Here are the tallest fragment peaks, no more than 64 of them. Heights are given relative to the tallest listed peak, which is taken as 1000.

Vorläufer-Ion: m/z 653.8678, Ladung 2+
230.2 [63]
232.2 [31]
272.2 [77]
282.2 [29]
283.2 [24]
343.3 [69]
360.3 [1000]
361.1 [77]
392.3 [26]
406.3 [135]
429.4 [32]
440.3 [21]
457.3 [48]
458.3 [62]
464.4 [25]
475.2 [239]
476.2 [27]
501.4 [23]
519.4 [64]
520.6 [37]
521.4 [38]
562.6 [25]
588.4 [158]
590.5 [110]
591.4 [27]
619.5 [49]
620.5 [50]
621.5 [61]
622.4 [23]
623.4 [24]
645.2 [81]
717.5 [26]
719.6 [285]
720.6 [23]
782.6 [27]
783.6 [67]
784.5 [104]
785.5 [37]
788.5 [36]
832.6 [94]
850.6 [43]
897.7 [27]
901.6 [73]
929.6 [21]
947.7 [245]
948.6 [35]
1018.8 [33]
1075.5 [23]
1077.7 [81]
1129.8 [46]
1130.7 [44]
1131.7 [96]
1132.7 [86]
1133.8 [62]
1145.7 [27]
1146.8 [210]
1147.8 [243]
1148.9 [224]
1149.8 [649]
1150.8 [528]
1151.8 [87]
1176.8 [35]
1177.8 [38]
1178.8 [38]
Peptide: [+304.2071]-TLAEIN[+0.9840]ANR (prob. 0.99)
Modified residues: a TMTpro tag on the N-terminus and deamidation on N6
Theoretical neutral mass: 1305.7213 Da
Explained intensity: 50%
Bonds covered: 8 of 8
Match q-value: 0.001
Protein: Cytoplasmic dynein 1 intermediate chain 2 (DYNC1I2, Q13409)
Location: 617-625
Organism: Homo sapiens
Neutral mass: 1305.721 Da
Peak annotations: y2-NH3 at 272.2 | y3-NH3 at 343.3 | y3 at 360.3 | y3 M+1 at 361.1 | b1 at 406.3 | y4-H2O at 457.3 | y4-NH3 at 458.3 | y4 at 475.2 | y4 M+1 at 476.2 | b2-H2O at 501.4 | b2 at 519.4 | a3 at 562.6 | y5 at 588.4 | b3 at 590.5 | b3 M+1 at 591.4 | p-H2O++ at 645.2 | y6 at 717.5 | b4 at 719.6 | b4 M+1 at 720.6 | y7 at 788.5 | b5 at 832.6 | y8 at 901.6 | b6-H2O at 929.6 | b6 at 947.7 | b6 M+1 at 948.6 | b7 at 1018.8 | b8 at 1132.7 | b8 M+1 at 1133.8

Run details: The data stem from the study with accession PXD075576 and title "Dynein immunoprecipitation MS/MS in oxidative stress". Species of origin: Homo sapiens. Protease for the digest: trypsin. The peptide ions were fragmented by HCD; the mass spectrometer was Orbitrap Eclipse. Fragment masses are of low resolution, good to about 0.5 m/z.